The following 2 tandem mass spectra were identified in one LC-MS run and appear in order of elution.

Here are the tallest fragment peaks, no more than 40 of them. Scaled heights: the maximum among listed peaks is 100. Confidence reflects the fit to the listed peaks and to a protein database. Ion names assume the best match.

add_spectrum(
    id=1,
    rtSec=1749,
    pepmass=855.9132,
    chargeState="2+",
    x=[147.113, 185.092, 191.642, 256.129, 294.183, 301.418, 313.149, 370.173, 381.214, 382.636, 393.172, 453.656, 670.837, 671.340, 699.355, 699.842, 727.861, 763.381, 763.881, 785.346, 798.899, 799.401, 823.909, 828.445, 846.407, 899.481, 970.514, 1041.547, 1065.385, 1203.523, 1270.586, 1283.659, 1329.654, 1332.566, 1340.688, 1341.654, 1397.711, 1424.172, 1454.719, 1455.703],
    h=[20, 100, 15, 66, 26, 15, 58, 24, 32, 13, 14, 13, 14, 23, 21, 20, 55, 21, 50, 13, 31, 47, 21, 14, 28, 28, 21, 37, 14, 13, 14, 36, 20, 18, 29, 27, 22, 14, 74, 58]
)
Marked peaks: 147.113: y1 | 294.183: y2 | 381.214: y3 | 670.837: y15(2+) | 699.355: y16(2+) | 727.861: y17(2+) | 763.381: y18(2+) | 798.899: y19(2+) | 799.401: y19(2+) M+1 | 828.445: y7 | 899.481: y8 | 970.514: y9 | 1041.547: y10 | 1283.659: y14 | 1340.688: y15 | 1397.711: y16 | 1454.719: y17
Call: (carb)-AAAGGGGGGAAAAGRAYSFK (confidence 0.99)
Theoretical neutral mass: 1709.8234 Da; Backbone bonds with an ion: 13 of 19

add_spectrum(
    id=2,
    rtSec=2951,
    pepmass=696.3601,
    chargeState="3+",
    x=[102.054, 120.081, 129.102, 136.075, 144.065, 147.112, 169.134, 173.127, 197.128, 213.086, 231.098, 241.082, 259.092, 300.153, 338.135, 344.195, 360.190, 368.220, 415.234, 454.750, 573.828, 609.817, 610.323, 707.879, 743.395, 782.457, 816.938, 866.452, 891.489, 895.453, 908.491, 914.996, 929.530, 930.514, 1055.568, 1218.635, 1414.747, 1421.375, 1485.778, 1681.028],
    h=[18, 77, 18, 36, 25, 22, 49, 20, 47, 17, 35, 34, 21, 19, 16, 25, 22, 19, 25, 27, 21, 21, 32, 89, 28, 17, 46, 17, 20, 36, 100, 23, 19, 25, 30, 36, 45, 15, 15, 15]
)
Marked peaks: 102.054: E immonium | 120.081: F immonium | 129.102: y1-18 | 136.075: Y immonium | 144.065: a1 | 147.112: y1 | 169.134: internal PV-28 | 197.128: internal PV | 231.098: a2 | 241.082: b2-18 | 259.092: b2 | 338.135: b3-18 | 344.195: internal PVF | 360.190: internal PVY | 415.234: internal PVFA | 454.750: y7(2+) | 609.817: y9(2+) | 707.879: y11(2+) | 743.395: y12(2+) | 816.938: y13(2+) | 866.452: y14(2+) | 908.491: y7 | 914.996: y15(2+) | 1055.568: y8 | 1218.635: y9 | 1414.747: y11 | 1485.778: y12
Call: (ac)-ESPVFAPVYFPEELHRK (confidence 0.99)
Theoretical neutral mass: 2086.0524 Da; Backbone bonds with an ion: 9 of 16

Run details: Sample source (organism): Homo sapiens. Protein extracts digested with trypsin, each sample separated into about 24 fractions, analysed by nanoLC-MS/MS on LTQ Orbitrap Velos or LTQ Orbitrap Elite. The digest was prepared with trypsin. These are HCD spectra.